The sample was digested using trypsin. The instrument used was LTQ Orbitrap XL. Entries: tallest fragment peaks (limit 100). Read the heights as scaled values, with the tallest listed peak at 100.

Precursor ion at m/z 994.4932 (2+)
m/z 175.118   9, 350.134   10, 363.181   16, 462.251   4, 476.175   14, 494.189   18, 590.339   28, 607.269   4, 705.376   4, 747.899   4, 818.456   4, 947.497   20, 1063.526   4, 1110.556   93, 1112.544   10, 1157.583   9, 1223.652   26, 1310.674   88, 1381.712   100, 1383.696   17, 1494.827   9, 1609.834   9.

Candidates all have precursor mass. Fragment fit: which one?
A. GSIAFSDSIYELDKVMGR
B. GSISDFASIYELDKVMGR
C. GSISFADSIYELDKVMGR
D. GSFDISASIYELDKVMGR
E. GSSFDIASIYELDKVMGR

E, that is, GSSFDIASIYELDKVMGR. Compare the matched b and y ions: 10 for A, 12 for B, 10 for C, 12 for D and 16 for E.

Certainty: high
What each peak is: 1381.71 is y12; 1110.56 is y9; 1310.67 is y11; 590.34 is y5; 1223.65 is y10; 947.50 is y8; 494.19 is b5; 363.18 is y3; 476.18 is b5-H2O; 350.13 is SFD internal; 1494.83 is y13; 175.12 is y1; 1609.83 is y14; 607.27 is b6; 747.90 is y13²⁺; 818.46 is y7; 705.38 is y6; 462.25 is y4